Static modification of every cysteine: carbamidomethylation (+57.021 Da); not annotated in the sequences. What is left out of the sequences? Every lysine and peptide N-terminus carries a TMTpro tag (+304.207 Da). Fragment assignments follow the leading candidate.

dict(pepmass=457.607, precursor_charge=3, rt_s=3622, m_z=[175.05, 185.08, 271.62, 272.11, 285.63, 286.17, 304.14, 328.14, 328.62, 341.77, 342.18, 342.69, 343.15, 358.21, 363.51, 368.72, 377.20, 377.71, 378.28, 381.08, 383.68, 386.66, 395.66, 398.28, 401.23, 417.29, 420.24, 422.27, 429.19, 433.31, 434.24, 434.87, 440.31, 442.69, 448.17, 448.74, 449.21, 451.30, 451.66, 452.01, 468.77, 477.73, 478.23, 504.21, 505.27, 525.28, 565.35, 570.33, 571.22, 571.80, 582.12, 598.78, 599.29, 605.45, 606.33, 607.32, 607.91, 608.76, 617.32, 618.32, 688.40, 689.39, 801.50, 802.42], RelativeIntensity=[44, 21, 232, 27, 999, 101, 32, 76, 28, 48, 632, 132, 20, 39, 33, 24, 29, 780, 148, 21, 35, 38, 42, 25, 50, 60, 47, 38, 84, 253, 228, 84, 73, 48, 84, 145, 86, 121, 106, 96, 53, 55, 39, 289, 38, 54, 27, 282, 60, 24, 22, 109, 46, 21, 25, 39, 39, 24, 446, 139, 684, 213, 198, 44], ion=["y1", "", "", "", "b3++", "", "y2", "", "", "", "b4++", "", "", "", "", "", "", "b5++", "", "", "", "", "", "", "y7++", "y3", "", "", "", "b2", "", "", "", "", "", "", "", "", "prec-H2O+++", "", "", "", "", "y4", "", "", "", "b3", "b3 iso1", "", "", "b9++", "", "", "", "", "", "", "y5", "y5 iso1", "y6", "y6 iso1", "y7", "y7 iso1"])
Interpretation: GAHLALSLER, 99%
Calculated mass: 1369.8002 Da | Matched intensity: 66% | Backbone bonds with an ion: 8 of 9 | Precursor neutral mass: 1369.799 Da

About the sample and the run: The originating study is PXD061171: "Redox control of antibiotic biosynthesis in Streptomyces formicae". The sample comes from Streptomyces formicae. Sample details: material: whole-cell biomass; medium: SFM agar; time: 5 days growth. Proteolysis: trypsin. Recorded with CID fragmentation (instrument: Orbitrap Eclipse). The fragment scans are low resolution (about ±0.5 m/z).